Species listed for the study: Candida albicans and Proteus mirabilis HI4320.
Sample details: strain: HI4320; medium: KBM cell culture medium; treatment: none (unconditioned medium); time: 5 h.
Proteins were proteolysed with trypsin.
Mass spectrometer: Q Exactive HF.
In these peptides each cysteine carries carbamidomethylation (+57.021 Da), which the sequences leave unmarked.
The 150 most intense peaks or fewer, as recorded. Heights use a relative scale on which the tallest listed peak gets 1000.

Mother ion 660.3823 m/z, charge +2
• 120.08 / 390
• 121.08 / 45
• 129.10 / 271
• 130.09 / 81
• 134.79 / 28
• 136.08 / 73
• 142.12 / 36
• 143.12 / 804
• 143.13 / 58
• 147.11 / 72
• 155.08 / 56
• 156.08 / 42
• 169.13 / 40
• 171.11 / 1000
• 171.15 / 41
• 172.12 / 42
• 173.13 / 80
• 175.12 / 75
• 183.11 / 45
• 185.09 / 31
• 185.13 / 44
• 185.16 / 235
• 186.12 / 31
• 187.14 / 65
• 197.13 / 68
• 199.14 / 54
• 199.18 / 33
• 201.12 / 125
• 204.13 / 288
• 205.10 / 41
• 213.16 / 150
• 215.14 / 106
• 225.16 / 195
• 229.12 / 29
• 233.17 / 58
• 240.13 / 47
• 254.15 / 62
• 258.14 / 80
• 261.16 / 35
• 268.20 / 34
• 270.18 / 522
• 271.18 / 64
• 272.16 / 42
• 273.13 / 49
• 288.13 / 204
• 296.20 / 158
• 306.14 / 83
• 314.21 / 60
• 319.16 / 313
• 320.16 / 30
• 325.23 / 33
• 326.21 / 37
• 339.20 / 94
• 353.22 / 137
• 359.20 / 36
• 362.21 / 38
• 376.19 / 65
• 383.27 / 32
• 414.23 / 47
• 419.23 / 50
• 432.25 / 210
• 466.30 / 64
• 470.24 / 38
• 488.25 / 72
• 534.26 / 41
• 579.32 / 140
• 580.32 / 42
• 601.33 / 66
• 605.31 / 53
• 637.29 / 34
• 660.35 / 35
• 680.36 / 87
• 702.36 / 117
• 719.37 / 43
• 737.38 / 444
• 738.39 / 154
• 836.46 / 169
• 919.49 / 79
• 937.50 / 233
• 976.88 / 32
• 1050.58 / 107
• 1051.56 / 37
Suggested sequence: AVVLTVGTFLDGK [0.99]
Mods: none; Molecular formula: C61H102N14O18; Precursor mass error: +0.3 ppm; Cleavages seen: 11 of 12; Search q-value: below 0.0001; Source protein: tRNA uridine 5-carboxymethylaminomethyl modification enzyme MnmG (mnmG, B4F0D8); Location: 150-162; Taxon: Proteus mirabilis; Order taken from the database: A1-V2
Identified fragments:
| m/z | ion |
|---|---|
| 120.08 | imm. F |
| 121.08 | imm. F isotope |
| 129.10 | y1-H2O |
| 130.09 | y1-NH3 |
| 143.12 | a2 |
| 147.11 | y1 |
| 171.11 | b2 |
| 171.15 | VV-CO internal |
| 172.12 | b2 isotope |
| 173.13 | TV-CO internal |
| 183.11 | TV-H2O internal |
| 185.16 | VL-CO internal |
| 186.12 | y2-H2O |
| 187.14 | LT-CO internal |
| 197.13 | LT-H2O internal |
| 199.14 | VV internal |
| 201.12 | TV internal |
| 204.13 | y2 |
| 213.16 | VL internal |
| 215.14 | LT internal |
| 229.12 | LD internal |
| 233.17 | FL-CO internal |
| 240.13 | TVG-H2O internal |
| 258.14 | TVG internal |
| 261.16 | FL internal |
| 270.18 | b3 |
| 271.18 | b3 isotope |
| 288.13 | GTF-H2O internal |
| 296.20 | VLT-H2O internal |
| 306.14 | GTF internal |
| 314.21 | VLT internal |
| 319.16 | y3 |
| 320.16 | y3 isotope |
| 362.21 | TFL internal |
| 376.19 | FLD internal |
| 383.27 | b4 |
| 414.23 | y4-H2O |
| 419.23 | GTFL internal |
| 432.25 | y4 |
| 466.30 | b5-H2O |
| 579.32 | y5 |
| 580.32 | y5 isotope |
| 680.36 | y6 |
| 719.37 | y7-H2O |
| 737.38 | y7 |
| 738.39 | y7 isotope |
| 836.46 | y8 |
| 919.49 | y9-H2O |
| 937.50 | y9 |
| 1050.58 | y10 |